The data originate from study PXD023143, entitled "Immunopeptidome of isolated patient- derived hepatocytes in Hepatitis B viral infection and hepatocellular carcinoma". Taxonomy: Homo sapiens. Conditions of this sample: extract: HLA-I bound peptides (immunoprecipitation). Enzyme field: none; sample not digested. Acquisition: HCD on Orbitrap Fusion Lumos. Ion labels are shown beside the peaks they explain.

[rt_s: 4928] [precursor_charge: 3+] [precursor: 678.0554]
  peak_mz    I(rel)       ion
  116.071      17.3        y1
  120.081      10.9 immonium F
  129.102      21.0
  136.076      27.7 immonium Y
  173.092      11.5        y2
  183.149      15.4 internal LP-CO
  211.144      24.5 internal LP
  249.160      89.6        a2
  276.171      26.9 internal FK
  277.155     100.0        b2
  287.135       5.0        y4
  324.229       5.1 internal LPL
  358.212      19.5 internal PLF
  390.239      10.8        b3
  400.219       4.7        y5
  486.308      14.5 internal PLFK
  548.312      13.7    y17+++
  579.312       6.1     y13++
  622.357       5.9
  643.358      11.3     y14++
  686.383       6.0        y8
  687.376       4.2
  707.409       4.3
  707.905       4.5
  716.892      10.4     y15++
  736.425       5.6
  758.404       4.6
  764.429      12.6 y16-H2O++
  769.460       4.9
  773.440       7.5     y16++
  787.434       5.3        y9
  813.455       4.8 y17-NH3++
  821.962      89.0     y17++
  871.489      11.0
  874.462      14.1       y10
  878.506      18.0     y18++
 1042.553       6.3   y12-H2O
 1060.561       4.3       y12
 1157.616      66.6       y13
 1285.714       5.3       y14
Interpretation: LYLPLFKPSVSTSKAIGGGP 99%
Mods: none
Molecular formula: C96H154N22O26
Mass error: +1.9 ppm
Matched intensity: 91%
Bond coverage: 14 of 19
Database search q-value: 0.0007
Protein's organism: Homo sapiens
Stretches of unproven order: L1-Y2, S9-V10, S13-A15